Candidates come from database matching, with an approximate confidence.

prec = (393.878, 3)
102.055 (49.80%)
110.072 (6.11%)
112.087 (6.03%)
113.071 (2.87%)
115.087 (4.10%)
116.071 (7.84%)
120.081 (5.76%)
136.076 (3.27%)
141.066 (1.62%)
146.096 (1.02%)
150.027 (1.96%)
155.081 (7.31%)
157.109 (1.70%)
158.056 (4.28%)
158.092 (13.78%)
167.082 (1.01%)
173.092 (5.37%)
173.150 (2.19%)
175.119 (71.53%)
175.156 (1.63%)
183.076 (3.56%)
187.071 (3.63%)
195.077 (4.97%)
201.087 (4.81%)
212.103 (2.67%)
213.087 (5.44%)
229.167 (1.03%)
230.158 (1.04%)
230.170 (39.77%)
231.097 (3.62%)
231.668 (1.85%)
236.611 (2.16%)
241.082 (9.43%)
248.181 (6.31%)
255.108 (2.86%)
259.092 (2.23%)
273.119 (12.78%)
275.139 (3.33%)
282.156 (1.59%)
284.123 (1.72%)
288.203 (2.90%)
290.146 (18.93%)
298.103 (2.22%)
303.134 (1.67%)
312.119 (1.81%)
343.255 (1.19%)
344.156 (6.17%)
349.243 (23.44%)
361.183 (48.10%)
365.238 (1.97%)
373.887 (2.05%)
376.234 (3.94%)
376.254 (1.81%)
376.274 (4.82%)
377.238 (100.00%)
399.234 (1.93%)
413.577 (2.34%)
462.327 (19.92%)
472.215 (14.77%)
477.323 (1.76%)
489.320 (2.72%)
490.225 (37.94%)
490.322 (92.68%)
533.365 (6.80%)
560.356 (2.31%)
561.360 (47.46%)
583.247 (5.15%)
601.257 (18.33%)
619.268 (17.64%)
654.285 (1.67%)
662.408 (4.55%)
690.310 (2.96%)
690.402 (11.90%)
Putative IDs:
1. [TMT6plex]-FLAEEADR: 99%
PTMs: a TMT 6/10/11-plex tag on the N-terminus
Bonds covered: 7 of 7
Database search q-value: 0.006
Protein match: Tropomyosin (A4URH3)
Position in protein: 153-160
Observed mass: 1178.612 Da
Residues the ladder does not order: none
Ion assignments: 377.238 b1, 490.322 b2, 175.119 y1, 102.055 immonium E, 361.183 y3, 561.360 b3, 230.170 cleaved tag, 490.225 y4, 349.243 a1, 462.327 a2, 290.146 y2, 601.257 y5-H2O, 619.268 y5, 472.215 y4-H2O, 158.092 y1-NH3, 273.119 y2-NH3, 690.402 b4, 241.082 internal EE-H2O, 533.365 a3, 344.156 y3-NH3, 112.087 immonium R-NH3, 120.081 immonium F, 173.092 internal AE-CO, 201.087 internal AE, 662.408 a4, 187.071 internal AD, 231.097 internal EE-CO, 183.076 internal AE-H2O, 690.310 y6, 259.092 internal EE, 236.611 y4-H2O^2, 157.109 y1-H2O

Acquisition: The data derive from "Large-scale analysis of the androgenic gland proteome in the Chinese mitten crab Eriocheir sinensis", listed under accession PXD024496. Origin (species): Eriocheir sinensis. Recorded for this sample: material: androgenic gland. Protein cleavage by trypsin. MS/MS on Q Exactive HF, fragmentation by HCD.